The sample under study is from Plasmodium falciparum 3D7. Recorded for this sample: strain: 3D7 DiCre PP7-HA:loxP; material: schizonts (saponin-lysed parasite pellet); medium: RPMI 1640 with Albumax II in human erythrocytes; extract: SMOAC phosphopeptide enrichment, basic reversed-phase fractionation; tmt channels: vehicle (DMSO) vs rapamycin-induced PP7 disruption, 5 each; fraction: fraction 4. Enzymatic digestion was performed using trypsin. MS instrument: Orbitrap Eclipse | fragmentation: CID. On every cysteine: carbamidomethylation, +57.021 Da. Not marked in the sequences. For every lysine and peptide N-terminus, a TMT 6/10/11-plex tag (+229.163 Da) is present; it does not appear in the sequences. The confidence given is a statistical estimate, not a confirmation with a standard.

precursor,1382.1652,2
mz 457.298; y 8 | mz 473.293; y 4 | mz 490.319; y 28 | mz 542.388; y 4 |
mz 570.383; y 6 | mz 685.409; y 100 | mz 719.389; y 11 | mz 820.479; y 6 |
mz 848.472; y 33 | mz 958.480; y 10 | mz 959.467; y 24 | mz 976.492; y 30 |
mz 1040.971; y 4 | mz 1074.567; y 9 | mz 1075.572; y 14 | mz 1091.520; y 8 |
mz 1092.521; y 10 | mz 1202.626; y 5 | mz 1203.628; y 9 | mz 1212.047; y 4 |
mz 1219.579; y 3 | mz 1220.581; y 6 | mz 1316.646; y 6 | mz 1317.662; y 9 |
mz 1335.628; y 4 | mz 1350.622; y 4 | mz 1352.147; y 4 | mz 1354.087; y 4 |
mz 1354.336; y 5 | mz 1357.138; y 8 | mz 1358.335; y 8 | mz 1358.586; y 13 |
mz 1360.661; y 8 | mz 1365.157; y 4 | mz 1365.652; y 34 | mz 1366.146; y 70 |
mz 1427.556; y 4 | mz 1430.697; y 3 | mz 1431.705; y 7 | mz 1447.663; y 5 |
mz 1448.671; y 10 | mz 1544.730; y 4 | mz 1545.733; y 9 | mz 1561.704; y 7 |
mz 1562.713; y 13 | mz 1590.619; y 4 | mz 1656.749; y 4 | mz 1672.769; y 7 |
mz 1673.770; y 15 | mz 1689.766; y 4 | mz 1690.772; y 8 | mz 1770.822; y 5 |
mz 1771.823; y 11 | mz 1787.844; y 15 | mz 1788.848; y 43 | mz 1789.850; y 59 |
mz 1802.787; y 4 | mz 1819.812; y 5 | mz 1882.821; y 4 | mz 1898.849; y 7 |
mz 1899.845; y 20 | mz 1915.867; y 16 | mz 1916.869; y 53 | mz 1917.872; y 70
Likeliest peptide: INLDYPEQNNNQDQENDNK
Match confidence: almost certain
Intensity explained: 38%; Backbone bonds with an ion: 12 of 18; Precursor neutral mass: 2762.316 Da; Order not fixed by the main ion series: I1-N2, P6-E7, Q14-E15, N16-D17, N18-K19
Assignments: y2 490.319, y4 719.389, y6 976.492, y7 1091.520, y8 1219.579, y10 1447.663, y11 1561.704, y12 1689.766, b2 457.298, b3 570.383, b4 685.409, b5 848.472, b7 1074.567, b8 1202.626, b13 1787.844, y2-NH3 473.293, y6-H2O 958.480, y6-NH3 959.467, b13-NH3 1770.822, a3 542.388, a5 820.479, y7+i 1092.521, y11+i 1562.713, y12+i 1690.772